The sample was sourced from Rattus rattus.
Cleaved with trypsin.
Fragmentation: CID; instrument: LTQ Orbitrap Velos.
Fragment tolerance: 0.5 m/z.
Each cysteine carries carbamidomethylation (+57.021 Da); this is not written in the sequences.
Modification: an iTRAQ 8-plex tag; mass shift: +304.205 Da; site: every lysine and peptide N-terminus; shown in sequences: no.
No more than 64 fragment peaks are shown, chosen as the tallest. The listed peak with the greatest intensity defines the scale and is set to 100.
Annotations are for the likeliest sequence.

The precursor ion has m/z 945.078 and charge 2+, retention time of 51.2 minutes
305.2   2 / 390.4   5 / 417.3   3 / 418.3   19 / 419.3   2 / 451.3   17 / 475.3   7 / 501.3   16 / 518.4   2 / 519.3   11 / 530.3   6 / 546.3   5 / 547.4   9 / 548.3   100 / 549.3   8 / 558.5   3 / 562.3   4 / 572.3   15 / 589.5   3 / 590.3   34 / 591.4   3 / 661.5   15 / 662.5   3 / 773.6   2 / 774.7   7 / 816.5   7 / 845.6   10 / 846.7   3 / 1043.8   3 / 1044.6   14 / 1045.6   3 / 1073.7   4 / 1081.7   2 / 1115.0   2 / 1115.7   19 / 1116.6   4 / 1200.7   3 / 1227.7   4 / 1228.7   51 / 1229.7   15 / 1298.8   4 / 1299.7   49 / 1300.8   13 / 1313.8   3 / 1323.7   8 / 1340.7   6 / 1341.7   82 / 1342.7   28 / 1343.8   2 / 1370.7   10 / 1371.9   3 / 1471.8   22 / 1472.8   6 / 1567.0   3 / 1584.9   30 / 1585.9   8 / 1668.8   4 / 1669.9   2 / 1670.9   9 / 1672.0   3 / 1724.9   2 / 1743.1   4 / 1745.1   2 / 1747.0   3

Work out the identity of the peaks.
390.4: a1, 418.3: b1, 419.3: b1 iso1, 451.3: y1, 501.3: b2-H2O, 519.3: b2, 530.3: y2-H2O, 548.3: y2, 549.3: y2 iso1, 562.3: a3, 572.3: b3-H2O, 590.3: b3, 591.4: b3 iso1, 661.5: y3, 662.5: y3 iso1, 774.7: y4, 816.5: b5, 845.6: y5, 846.7: y5 iso1, 1044.6: b7, 1045.6: b7 iso1, 1073.7: y7, 1115.7: b8, 1116.6: b8 iso1, 1200.7: a9, 1228.7: b9, 1229.7: b9 iso1, 1299.7: y9, 1300.8: y9 iso1, 1313.8: a10, 1323.7: b10-H2O, 1341.7: b10, 1342.7: b10 iso1, 1370.7: y10, 1371.9: y10 iso1, 1471.8: y11, 1472.8: y11 iso1

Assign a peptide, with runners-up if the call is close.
{"LTAPEEVALLPK": "99%"}

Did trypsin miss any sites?
Missed cleavages: none.

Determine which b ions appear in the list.
b1, b2, b3, b5, b7, b8, b9 and b10.